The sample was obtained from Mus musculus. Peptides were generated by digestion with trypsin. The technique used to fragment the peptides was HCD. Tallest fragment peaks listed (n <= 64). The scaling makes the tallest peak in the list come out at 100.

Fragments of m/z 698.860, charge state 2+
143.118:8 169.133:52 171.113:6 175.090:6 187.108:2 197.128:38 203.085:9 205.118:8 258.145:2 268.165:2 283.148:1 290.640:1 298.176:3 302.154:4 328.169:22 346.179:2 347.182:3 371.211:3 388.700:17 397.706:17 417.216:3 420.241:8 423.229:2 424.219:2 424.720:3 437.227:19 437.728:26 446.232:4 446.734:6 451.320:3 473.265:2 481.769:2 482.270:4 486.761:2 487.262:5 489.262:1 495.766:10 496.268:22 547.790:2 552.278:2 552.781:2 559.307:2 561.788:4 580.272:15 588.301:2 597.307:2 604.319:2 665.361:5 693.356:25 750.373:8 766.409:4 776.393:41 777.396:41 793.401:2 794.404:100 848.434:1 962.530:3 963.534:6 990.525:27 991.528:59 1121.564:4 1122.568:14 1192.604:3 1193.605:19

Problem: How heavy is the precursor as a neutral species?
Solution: 1395.705 Da, i.e. (m/z − 1.00728) × 2.

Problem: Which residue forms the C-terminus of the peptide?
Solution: That is serine (S).

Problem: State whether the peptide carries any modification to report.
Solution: Yes, report a TMTpro tag on the N-terminus and carbamidomethylation on C2.

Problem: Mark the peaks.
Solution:
- y2, 205.118
- b1, 420.241
- b2, 580.272
- b3, 693.356
- b4, 794.404
- b6, 990.525
- b7, 1121.564
- b8, 1192.604
- y2-H2O, 187.108
- y3-H2O, 258.145
- b4-H2O, 776.393
- a2, 552.278
- a3, 665.361
- a4, 766.409
- a6, 962.530
- internal TPV, 298.176
- internal VMA, 302.154
- internal PVM, 328.169

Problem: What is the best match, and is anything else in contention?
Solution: (tmtpro)-DC(cam)LTPVMAVS
Confidence: 99%
Close rivals: none

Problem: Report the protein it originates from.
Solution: Probable leucine--tRNA ligase, mitochondrial (Lars2, Q8VDC0), residues 339 to 348.

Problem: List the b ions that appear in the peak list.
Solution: b1, b2, b3, b4, b6, b7 and b8.

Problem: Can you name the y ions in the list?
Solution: y2.